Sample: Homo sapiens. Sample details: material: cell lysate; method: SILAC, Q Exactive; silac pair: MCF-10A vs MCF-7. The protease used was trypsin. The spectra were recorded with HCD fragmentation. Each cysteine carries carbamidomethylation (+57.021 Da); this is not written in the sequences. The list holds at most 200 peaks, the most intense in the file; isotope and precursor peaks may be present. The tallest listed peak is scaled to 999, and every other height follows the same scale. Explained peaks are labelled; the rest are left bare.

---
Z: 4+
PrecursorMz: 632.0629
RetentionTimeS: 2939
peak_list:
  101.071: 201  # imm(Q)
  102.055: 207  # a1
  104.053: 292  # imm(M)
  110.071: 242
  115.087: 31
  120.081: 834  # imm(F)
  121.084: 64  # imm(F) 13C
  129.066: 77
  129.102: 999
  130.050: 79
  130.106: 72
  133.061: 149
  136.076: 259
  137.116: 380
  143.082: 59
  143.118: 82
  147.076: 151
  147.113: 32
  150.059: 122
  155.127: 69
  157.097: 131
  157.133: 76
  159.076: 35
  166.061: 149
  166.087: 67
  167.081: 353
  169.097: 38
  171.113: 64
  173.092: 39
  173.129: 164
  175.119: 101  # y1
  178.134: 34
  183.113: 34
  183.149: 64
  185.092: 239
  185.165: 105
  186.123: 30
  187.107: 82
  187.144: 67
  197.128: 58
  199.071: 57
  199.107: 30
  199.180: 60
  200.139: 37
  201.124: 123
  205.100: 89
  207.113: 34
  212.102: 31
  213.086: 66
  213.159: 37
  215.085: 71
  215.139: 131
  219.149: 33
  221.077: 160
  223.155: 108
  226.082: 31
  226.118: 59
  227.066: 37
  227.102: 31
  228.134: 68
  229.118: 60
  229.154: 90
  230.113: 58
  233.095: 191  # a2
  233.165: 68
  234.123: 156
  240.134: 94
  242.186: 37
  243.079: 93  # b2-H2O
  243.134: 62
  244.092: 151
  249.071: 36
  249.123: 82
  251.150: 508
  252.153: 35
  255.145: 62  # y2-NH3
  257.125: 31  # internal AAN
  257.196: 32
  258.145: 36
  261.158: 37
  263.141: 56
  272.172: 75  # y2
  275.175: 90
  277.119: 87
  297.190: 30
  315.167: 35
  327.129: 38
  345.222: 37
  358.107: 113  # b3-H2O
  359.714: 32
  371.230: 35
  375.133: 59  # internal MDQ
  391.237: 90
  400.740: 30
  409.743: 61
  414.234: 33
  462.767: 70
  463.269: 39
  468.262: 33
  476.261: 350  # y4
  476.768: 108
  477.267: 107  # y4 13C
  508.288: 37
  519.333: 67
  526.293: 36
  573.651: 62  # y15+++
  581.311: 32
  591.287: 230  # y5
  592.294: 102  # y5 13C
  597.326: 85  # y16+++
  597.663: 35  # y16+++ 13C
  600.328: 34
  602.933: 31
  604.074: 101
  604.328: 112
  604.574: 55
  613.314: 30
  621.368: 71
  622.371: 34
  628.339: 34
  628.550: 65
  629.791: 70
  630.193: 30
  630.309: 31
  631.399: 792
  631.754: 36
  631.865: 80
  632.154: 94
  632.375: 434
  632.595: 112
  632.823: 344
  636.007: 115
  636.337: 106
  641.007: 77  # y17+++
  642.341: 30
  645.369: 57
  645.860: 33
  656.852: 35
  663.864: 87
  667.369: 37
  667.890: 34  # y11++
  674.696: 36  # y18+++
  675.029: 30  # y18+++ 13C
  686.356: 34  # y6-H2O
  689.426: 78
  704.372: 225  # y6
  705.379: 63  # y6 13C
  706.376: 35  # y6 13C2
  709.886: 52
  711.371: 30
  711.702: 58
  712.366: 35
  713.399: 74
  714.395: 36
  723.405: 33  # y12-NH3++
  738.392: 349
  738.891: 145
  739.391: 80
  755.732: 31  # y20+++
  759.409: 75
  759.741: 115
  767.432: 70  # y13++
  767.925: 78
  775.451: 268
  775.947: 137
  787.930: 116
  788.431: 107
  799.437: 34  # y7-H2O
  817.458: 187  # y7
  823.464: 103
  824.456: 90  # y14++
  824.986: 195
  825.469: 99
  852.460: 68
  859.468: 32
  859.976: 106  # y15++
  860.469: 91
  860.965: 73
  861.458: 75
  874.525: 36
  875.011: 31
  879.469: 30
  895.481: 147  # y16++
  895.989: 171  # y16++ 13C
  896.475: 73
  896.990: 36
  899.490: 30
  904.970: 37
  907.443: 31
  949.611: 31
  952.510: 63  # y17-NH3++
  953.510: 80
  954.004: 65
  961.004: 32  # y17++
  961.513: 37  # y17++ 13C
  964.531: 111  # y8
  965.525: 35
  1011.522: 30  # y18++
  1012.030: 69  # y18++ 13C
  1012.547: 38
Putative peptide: EMDQTMAANAQKNKFLIDGFPR
Match probability: 0.99
Mods: none
Chemical formula: C109H173N31O34S2
Calculated monoisotopic mass: 2524.2203 Da
Matched intensity: 25%
Protein: UMP-CMP kinase (CMPK1, P30085)
Neutral mass: 2524.222 Da
Stretches of unproven order: E1-M2, D3-Q4, A10-Q11, K12-K14, G19-F20